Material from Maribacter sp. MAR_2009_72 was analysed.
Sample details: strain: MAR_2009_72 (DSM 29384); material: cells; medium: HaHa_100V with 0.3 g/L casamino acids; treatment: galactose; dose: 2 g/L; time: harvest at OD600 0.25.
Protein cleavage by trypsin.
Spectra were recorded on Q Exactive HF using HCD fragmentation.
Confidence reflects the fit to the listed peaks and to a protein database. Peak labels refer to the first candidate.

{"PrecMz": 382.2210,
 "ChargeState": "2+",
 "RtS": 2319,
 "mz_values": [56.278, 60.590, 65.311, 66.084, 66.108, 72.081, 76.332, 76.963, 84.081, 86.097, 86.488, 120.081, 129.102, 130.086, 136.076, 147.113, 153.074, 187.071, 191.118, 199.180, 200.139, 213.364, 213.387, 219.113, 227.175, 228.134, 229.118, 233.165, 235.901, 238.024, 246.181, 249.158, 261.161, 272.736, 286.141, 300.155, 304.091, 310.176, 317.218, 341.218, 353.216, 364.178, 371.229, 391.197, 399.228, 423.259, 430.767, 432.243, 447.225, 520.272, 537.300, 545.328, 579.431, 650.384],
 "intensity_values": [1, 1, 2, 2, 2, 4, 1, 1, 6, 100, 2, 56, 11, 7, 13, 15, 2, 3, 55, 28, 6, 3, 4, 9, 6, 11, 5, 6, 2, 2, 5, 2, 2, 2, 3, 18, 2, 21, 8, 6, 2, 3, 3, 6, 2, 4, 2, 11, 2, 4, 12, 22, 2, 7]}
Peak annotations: y1 at 147.11, y2 at 246.18, y3 at 317.22, y4 at 432.24, y5 at 545.33, b2 at 219.11, b4 at 447.23, y1-H2O at 129.10, y1-NH3 at 130.09, a2 at 191.12, int DA at 187.07, int ID at 229.12, int FI-CO at 233.17, int FI at 261.16, int DAV at 286.14, int IDA at 300.16, immonium V at 72.08, immonium K-NH3 at 84.08, immonium L/I at 86.10, immonium F at 120.08
Rank 1: AFIDAVK
Probability: 0.99
Modifications: none; Chemical formula: C36H58N8O10; Calculated mass: 762.4276 Da; Precursor mass error: -0.2 ppm; Intensity explained: 68%; Observed mass: 762.427 Da